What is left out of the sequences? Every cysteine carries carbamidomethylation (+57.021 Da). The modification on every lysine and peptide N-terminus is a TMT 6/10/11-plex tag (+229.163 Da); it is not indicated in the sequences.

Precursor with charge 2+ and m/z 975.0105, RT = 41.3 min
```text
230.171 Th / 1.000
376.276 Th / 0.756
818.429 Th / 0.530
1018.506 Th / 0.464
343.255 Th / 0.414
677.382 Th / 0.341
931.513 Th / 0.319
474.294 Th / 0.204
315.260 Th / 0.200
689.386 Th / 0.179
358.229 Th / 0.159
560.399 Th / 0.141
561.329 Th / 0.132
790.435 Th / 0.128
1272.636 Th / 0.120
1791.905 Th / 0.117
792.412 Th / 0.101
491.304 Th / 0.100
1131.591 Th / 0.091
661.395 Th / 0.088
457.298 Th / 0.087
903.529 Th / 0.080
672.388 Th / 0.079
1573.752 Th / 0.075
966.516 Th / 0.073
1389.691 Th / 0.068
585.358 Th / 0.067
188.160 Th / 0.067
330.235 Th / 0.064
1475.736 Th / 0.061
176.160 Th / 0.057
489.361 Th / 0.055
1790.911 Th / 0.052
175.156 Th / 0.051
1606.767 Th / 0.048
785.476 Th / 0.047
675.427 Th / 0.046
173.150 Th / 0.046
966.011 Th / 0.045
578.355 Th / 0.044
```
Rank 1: LMSQELPEDWDK [99%]
Share of listed intensity explained: 80%
Backbone bonds with an ion: 10 of 11
From protein: Protein disulfide-isomerase (P4HB, P07237)
Protein positions: 355-366
Organism: Homo sapiens
Specificity: one end was not made by the enzyme
Identified fragments:
  230.171 intact tag
  315.260 a1
  343.255 b1
  376.276 y1
  474.294 b2
  491.304 y2
  561.329 b3
  661.395 a4
  677.382 y3
  689.386 b4
  790.435 a5
  792.412 y4
  818.429 b5
  931.513 b6
  966.011 precursor-18^2
  966.516 precursor-18^2 13C
  1018.506 y6
  1131.591 y7
  1272.636 b9
  1475.736 y10
  1573.752 b11
  1606.767 y11

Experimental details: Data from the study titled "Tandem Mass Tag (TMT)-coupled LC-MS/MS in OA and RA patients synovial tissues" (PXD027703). The biological material was derived from Homo sapiens. Recorded for this sample: run type: fraction series; material: synovial tissue; mixed groups: rheumatoid arthritis pools and osteoarthritis pools; extract: high pH reversed-phase peptide fraction. Digestion of the proteins employed trypsin. Data were collected with HCD fragmentation on Q Exactive.